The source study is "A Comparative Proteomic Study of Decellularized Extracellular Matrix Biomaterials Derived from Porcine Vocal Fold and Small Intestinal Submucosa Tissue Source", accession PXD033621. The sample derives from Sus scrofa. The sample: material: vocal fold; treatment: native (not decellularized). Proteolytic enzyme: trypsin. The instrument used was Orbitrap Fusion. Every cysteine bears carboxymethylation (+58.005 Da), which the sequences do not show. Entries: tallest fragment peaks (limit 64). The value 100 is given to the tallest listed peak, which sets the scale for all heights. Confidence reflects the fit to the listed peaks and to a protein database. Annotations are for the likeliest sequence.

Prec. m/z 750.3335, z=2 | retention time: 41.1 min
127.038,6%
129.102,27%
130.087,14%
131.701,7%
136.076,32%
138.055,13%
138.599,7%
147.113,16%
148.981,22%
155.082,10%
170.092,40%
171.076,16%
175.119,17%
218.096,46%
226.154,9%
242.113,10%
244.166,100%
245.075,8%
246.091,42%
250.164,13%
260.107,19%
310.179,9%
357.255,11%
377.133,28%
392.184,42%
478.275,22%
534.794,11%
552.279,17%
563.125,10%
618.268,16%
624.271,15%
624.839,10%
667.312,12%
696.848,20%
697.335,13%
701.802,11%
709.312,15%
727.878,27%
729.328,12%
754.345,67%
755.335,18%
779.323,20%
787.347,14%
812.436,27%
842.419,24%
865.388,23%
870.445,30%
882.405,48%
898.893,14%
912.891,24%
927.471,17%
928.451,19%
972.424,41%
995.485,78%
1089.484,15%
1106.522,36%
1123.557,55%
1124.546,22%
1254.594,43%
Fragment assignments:
ion	m/z
y1 +K	147.113
y2 +Y	310.179
y4 +NQ	552.279
y5 +D	667.312
y6 +S	754.345
y7 +Q	882.405
y8 +L	995.485
y9 +Q	1123.557
y10 +M	1254.594
b2 +NM	246.091
b3 +M	377.133
b5 +QL	618.268
y1-18	129.102
y1-17	130.087
y7-17	865.388
y9-17	1106.522
a2	218.096
immonium Y	136.076
Peptide: NMMQLQSDNQYK
Probability: 0.99
Elemental formula: C61H98N18O22S2 | Calculated monoisotopic mass: 1498.6544 Da | Explained intensity: 43% | Cleavages seen: 9 of 11